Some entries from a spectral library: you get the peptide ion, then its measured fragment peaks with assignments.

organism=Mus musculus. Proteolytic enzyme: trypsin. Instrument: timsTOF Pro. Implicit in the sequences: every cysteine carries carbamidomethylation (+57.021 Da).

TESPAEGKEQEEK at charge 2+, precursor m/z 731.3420
1461.671, 100.0 precursor
1231.581, 22.3 y11
1144.546, 18.7 y10
1443.649, 4.2
847.415, 4.1 y7
976.457, 2.1 y8
1047.494, 1.4 y9
672.297, 1.4 y12-NH3 2+
318.128, 1.1 b3
1126.532, 1.1 y10-H2O
1360.630, 1.1 y12
722.830, 1.1 precursor-NH3 2+
607.288, 1.0 y11-H2O 2+
Match confidence: very strong

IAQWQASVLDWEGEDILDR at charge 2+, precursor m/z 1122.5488
2244.091, 100.0 precursor
2246.103, 7.6
817.409, 7.1 y7
2226.089, 6.9
884.460, 6.3 b8
698.361, 5.8 b6
1931.906, 4.9 y16
627.322, 4.7 b5
946.449, 4.1 y8
866.451, 4.0 b8-H2O
2059.979, 3.9 y17
997.546, 3.5 b9
1247.557, 3.4 y10
2223.121, 3.1
631.340, 2.6 y5
2249.094, 2.5
471.273, 2.5 a4
1132.532, 1.7 y9
499.269, 1.6 b4
516.315, 1.6 y4
514.245, 1.5
2207.077, 1.4
2130.975, 1.4 y18
785.392, 1.3 b7
682.336, 1.3
1360.638, 1.3 y11
Match confidence: very strong

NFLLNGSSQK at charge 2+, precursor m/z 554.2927
733.384, 100.0 y7
846.468, 87.8 y8
620.299, 64.0 y6
375.203, 17.9 b3
1003.519, 14.6
506.257, 13.3 y5
716.359, 10.9 y7-NH3
715.374, 10.8 y7-H2O
603.272, 9.0 y6-NH3
829.454, 6.2
1089.561, 5.7
234.125, 5.0 a2
449.233, 4.8 y4
362.202, 4.7 y3
262.122, 4.7 b2
630.281, 4.4
457.187, 3.9
744.353, 3.8
939.460, 3.6
587.282, 3.5
751.416, 3.5
537.272, 3.3
698.345, 3.1
516.246, 3.1
631.273, 3.0
330.183, 2.9
856.445, 2.9
811.422, 2.6
602.312, 2.5
347.211, 2.4 a3
529.254, 2.3
993.547, 2.2
569.262, 2.2
828.467, 2.1
683.268, 2.1
502.760, 2.1
357.198, 2.1
455.211, 2.0
517.238, 2.0
413.223, 1.9
Match confidence: very strong

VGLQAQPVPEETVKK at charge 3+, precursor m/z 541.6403
830.461, 100.0 y7
597.335, 38.3 b6
1026.583, 15.0 y9
694.388, 11.0 b7
486.302, 7.9
469.277, 7.9 b5
733.408, 7.5 y6
580.308, 6.3 b6-NH3
556.261, 5.9 int. PEETV
457.191, 5.1 int. PEET
538.251, 5.0
398.239, 4.9 b4
684.354, 4.9 int. PEETVK
370.209, 4.7 int. GLQA
604.367, 4.6 y5
1353.730, 4.3 y12
569.338, 4.2 a6
439.183, 4.0
812.448, 3.9 y7-H2O
498.267, 3.4
475.324, 3.3 y4
299.171, 3.2 int. GLQ
441.279, 3.2 a5
356.145, 3.0 int. PEE
1523.839, 2.8 y14
1336.707, 2.8 y12-NH3
1082.511, 2.7
552.312, 2.7
702.364, 2.5
765.459, 2.4
467.225, 2.4
1225.666, 2.3
424.255, 2.2
528.266, 2.1
929.534, 2.1 y8
794.448, 2.1
509.258, 1.9
666.370, 1.8
1621.717, 1.8
579.323, 1.8 b6-H2O
Match confidence: very strong